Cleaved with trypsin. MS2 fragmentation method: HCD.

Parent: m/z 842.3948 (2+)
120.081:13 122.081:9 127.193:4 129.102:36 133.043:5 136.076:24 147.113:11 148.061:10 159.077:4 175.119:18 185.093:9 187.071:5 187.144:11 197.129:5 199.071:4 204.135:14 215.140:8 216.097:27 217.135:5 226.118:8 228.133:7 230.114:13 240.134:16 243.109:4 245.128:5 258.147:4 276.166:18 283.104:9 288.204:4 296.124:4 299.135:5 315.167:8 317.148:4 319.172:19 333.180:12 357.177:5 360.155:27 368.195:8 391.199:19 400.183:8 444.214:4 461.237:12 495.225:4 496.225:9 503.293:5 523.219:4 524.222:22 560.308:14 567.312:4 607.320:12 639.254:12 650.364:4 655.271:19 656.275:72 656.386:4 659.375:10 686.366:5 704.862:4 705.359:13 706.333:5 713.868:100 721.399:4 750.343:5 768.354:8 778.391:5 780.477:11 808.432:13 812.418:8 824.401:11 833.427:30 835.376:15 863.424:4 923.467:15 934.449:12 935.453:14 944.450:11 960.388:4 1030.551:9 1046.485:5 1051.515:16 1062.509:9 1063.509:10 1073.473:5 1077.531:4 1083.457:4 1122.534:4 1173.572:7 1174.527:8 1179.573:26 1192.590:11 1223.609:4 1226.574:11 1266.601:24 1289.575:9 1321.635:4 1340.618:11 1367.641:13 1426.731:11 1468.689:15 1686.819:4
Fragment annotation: y1 +R (175.119) | y3 +GS (319.172) | y5 +AI (503.293) | y6 +F (650.364) | y7 +A (721.399) | y8 +S (808.432) | y9 +D (923.467) | y10 +Q (1051.515) | y12 +GA (1179.573) | y13 +S (1266.601) | y14 +T (1367.641) | y15 +T (1468.689) | b2 +SQ (216.097) | b3 +T (317.148) | y2-NH3 (245.128) | b2-NH3 (199.071) | b3-H2O (299.135) | b4-H2O (400.183) | Imm-F (120.081)
Sequence: SQTTSGAQDSAFAIGSR (0.90)
Modified residues: none
Formula: C68H110N22O28
Monoisotopic mass: 1682.7860 Da
Backbone bonds with an ion: 12 of 16
Precursor neutral mass: 1682.775 Da
Stretches of unproven order: S1-Q2, G6-A7, A13-I14, G15-S16